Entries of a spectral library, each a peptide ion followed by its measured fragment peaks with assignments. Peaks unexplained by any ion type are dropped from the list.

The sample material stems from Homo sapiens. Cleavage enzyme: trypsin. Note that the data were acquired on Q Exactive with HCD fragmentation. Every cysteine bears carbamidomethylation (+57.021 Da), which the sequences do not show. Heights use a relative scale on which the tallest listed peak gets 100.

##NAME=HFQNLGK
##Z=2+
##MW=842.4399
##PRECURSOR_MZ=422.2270
"m/z","abundance %","Ion"
"110.072","100","Imm-H"
"129.102","89","y1-H2O"
"285.135","32","b2"
"706.385","31","y6"
"147.113","30","y1"
"204.134","29","y2"
"527.236","26","b4"
"130.087","23","y1-NH3"
"257.140","19","a2"
"120.081","18","Imm-F"
"640.324","15","b5"
"186.124","13","y2-H2O"
"542.294","10","y5-NH3"
"559.318","8","y5"
"390.178","7","internal-FQN"
"431.260","7","y4"
"317.219","4","y3"
"395.182","4","b3-H2O"
"612.324","4","a5"
"697.338","4","b6"
Estimated confidence: 99%

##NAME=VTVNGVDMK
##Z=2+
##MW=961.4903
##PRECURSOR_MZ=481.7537
"m/z","abundance %","Ion"
"762.381","100","y7"
"173.128","79","a2"
"663.312","69","y6"
"201.123","54","b2"
"863.429","46","y8"
"278.152","29","y2"
"129.102","26","y1-H2O"
"183.113","24","b2-H2O"
"147.113","19","y1"
"549.271","19","y5"
"393.179","16","y3"
"282.181","13","b3-H2O"
"745.359","9","y7-NH3"
"386.167","9","internal-NGVD"
"646.287","8","y6-NH3"
Estimated confidence: 99%

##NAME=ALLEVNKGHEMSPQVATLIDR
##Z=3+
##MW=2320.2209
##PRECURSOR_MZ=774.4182
"m/z","abundance %","Ion"
"1012.575","100","y9"
"506.792","99","y9²⁺"
"185.128","81","b2"
"157.133","74","a2"
"688.399","66","y6"
"228.134","56","internal-QV"
"175.120","47","y1"
"787.471","46","y7"
"713.378","43","y19³⁺+i"
"110.072","39","Imm-H"
"1069.065","39","y19²⁺"
"768.391","39","y14-H2O²⁺"
"546.298","37","b10²⁺"
"768.741","35","precursor-NH3³⁺"
"1309.640","34","b12"
"817.418","34","b15²⁺"
"655.327","31","b12²⁺"
"1099.595","29","y10"
"713.037","28","y19³⁺"
"427.255","23","b4"
"298.212","23","b3"
"898.451","23","y16²⁺"
Estimated confidence: 99%